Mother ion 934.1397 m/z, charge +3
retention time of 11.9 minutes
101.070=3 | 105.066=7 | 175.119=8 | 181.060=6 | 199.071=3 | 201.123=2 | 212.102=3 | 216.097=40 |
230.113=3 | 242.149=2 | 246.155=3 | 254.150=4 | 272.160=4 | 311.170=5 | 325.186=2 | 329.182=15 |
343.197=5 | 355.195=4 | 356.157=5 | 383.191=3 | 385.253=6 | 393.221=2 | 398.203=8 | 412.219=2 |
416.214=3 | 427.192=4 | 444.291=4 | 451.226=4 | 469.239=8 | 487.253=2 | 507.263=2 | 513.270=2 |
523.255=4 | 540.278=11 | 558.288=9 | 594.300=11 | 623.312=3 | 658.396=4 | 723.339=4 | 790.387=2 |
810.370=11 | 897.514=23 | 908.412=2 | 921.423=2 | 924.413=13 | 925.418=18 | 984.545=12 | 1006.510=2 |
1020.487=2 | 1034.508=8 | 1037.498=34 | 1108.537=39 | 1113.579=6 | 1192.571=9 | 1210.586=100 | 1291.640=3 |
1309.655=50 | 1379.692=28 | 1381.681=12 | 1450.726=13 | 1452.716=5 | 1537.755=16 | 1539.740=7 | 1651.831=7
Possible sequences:
- MPEANQLHLPNLNSQESPGTASVPLR	probable, 90%
Mods: none | Elemental formula: C119H194N36O40S | Calculated mass: 2799.3974 Da | Error: -0.0 ppm | Cleavages seen: 8 of 25 | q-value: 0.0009
Explained peaks:
101.070=3 (Imm-Q) | 105.066=7 (unknown) | 175.119=8 (y1) | 181.060=6 (unknown) | 199.071=3 (unknown) | 201.123=2 (unknown) | 212.102=3 (unknown) | 216.097=40 (unknown) |
230.113=3 (unknown) | 242.149=2 (unknown) | 246.155=3 (unknown) | 254.150=4 (unknown) | 272.160=4 (unknown) | 311.170=5 (unknown) | 325.186=2 (unknown) | 329.182=15 (unknown) |
343.197=5 (unknown) | 355.195=4 (unknown) | 356.157=5 (unknown) | 383.191=3 (unknown) | 385.253=6 (y3) | 393.221=2 (unknown) | 398.203=8 (unknown) | 412.219=2 (unknown) |
416.214=3 (unknown) | 427.192=4 (unknown) | 444.291=4 (unknown) | 451.226=4 (unknown) | 469.239=8 (unknown) | 487.253=2 (unknown) | 507.263=2 (unknown) | 513.270=2 (unknown) |
523.255=4 (unknown) | 540.278=11 (unknown) | 558.288=9 (unknown) | 594.300=11 (unknown) | 623.312=3 (b11++) | 658.396=4 (unknown) | 723.339=4 (unknown) | 790.387=2 (unknown) |
810.370=11 (unknown) | 897.514=23 (y9) | 908.412=2 (unknown) | 921.423=2 (b8) | 924.413=13 (unknown) | 925.418=18 (unknown) | 984.545=12 (y10) | 1006.510=2 (a9) |
1020.487=2 (b19-H2O++) | 1034.508=8 (b9) | 1037.498=34 (unknown) | 1108.537=39 (unknown) | 1113.579=6 (y11) | 1192.571=9 (unknown) | 1210.586=100 (unknown) | 1291.640=3 (unknown) |
1309.655=50 (unknown) | 1379.692=28 (unknown) | 1381.681=12 (unknown) | 1450.726=13 (unknown) | 1452.716=5 (unknown) | 1537.755=16 (unknown) | 1539.740=7 (unknown) | 1651.831=7 (y16-H2O)

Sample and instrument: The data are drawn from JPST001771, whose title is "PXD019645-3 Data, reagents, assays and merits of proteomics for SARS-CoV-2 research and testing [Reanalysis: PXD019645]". Experimental condition: material: cells. Protease: trypsin. Instrument of acquisition: Orbitrap Fusion Lumos.